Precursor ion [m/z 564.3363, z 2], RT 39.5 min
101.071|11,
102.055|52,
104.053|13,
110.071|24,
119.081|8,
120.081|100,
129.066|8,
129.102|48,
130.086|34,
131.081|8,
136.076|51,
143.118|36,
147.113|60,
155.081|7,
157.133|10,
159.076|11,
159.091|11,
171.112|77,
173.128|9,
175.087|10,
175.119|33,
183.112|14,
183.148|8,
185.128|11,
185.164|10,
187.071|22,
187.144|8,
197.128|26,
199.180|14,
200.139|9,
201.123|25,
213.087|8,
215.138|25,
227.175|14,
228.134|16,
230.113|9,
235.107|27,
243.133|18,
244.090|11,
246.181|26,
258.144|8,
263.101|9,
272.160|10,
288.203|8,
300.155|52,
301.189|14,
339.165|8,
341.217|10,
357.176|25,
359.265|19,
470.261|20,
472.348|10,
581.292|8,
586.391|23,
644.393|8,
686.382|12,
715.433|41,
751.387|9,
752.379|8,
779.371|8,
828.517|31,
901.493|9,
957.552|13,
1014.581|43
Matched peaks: 147.113 is y1 | 246.181 is y2 | 359.265 is y3 | 472.348 is y4 | 586.391 is y5 | 715.433 is y6 | 828.517 is y7 | 957.552 is y8 | 1014.581 is y9 | 171.112 is b2 | 300.155 is b3 | 129.102 is y1-H2O | 130.086 is y1-NH3 | 752.379 is b7-NH3 | 143.118 is a2 | 272.160 is a3 | 339.165 is internal IEN-H2O | 341.217 is internal NLL | 357.176 is internal IEN | 470.261 is internal IENL | 102.055 is immonium E
Top candidate: LGEIENLLVK
Confidence: very high
Modified residues: none
Calculated mass: 1126.6598 Da
Share of listed intensity explained: 49%
Bonds covered: 9 of 9
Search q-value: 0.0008
Observed mass: 1126.658 Da

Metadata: The sample originates from Prorocentrum donghaiense. Trypsin digestion, Strata-X C18 desalting, high-pH reversed-phase fractionation into 10 fractions, each analysed twice by nano-LC-MS/MS on a Q Exactive HF, data-dependent top-30 acquisition, label-free. Sample details: material: cells (field phytoplankton); setting: coastal sea, dinoflagellate bloom area; extract: tryptic peptides, high-pH reversed-phase fraction. Proteolysis: trypsin. Spectra were recorded on Q Exactive HF using HCD fragmentation.